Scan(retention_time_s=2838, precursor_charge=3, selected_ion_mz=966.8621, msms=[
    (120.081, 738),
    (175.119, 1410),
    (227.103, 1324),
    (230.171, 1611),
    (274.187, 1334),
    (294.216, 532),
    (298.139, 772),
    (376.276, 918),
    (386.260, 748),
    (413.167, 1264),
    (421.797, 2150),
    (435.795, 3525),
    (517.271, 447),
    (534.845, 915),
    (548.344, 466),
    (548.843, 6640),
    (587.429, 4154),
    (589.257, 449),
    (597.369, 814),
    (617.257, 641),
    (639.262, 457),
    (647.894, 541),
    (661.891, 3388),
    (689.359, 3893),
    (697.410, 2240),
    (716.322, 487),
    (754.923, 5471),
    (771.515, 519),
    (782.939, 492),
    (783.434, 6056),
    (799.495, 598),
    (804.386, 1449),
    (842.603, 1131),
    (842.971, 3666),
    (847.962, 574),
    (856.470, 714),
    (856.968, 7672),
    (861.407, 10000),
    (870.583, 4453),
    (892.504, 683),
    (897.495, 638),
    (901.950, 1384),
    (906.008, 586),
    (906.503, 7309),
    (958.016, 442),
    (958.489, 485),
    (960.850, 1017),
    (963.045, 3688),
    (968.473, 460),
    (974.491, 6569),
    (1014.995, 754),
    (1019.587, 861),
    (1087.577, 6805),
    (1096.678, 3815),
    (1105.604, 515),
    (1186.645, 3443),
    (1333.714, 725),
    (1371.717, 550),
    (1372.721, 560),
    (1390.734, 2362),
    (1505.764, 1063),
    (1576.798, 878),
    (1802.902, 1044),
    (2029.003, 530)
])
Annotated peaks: 120.08 (immonium F) | 175.12 (y1) | 227.10 (PE internal) | 230.17 (intact tag) | 274.19 (y2) | 294.22 (b1^2) | 298.14 (PEA internal) | 386.26 (b3^2) | 413.17 (PEAD internal) | 435.80 (b4^2) | 517.27 (y4) | 548.84 (b6^2) | 587.43 (b1) | 597.37 (b7^2) | 617.26 (PEADGF internal) | 639.26 (PEPEAD internal) | 661.89 (b8^2) | 689.36 (y6) | 697.41 (b9^2) | 754.92 (b10^2) | 771.52 (b3) | 783.43 (b11^2) | 804.39 (y7) | 847.96 (b12-18^2) | 856.97 (b12^2) | 861.41 (y8) | 870.58 (b4) | 897.50 (b13-18^2) | 901.95 (y17^2) | 906.50 (b13^2) | 960.85 (p-18^3) | 963.05 (b14^2) | 974.49 (y9) | 1015.00 (y19^2) | 1019.59 (b15^2) | 1087.58 (y10) | 1096.68 (b6) | 1105.60 (b17^2) | 1186.65 (y11) | 1333.71 (y12) | 1372.72 (y13-18) | 1390.73 (y13) | 1505.76 (y14) | 1576.80 (y15) | 1802.90 (y17) | 2029.00 (y19)
Proposed peptide: [TMT6plex]-K[TMT6plex]PSVPEPEADGFVLLGDTANEVR
Est. probability: 99%
Not ruled out: -
PTMs: a TMT 6/10/11-plex tag on the N-terminus and a TMT 6/10/11-plex tag on K1; Formula: C123[13C]8H210N30[15N]2O41; Error: +3.6 ppm; Bonds covered: 18 of 22; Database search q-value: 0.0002; Protein match: Glucocorticoid induced 1 (Umad1, A0A8I6B0V5); Organism: Rattus norvegicus; Order not fixed by the main ion series: P2-S3, P5-E6, T18-A19, N20-E21

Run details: Sampled organism(s): Rattus norvegicus. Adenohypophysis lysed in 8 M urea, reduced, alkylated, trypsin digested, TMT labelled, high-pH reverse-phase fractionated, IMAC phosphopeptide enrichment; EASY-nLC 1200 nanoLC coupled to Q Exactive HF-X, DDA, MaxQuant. Digestion: trypsin. Fragmentation was carried out by HCD.